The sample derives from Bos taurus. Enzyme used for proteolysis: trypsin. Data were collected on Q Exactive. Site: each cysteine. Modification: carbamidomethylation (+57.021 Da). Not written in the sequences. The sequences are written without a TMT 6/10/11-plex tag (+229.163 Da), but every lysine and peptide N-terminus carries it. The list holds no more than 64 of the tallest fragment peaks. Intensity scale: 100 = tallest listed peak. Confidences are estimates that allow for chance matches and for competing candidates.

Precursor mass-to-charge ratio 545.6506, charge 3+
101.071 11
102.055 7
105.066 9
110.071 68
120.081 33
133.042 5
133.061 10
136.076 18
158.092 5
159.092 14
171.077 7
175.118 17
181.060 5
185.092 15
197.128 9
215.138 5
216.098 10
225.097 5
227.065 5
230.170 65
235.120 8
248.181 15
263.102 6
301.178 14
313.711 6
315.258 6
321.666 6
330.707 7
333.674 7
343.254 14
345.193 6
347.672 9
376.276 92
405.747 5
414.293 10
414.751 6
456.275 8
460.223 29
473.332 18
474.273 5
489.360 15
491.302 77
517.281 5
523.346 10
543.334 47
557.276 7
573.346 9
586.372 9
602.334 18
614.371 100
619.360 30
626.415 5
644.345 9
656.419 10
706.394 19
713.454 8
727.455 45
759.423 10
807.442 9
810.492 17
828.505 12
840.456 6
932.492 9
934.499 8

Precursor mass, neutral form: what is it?
M = (m/z − 1.00728) × 3 = 1633.930 Da.

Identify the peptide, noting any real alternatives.
LAEALTTSQN[Deamidated]K (99%)

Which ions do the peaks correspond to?
376.276 y1, 491.302 y2, 619.360 y3, 706.394 y4, 807.442 y5, 343.254 b1, 414.293 b2, 543.334 b3, 614.371 b4, 727.455 b5, 828.505 b6, 474.273 y2-NH3, 602.334 y3-NH3, 810.492 b6-H2O, 315.258 a1, 197.128 internal LT-H2O, 215.138 internal LT, 216.098 internal SQ, 101.071 immonium Q, 102.055 immonium E, 230.170 intact tag

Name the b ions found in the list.
b1, b2, b3, b4, b5 and b6.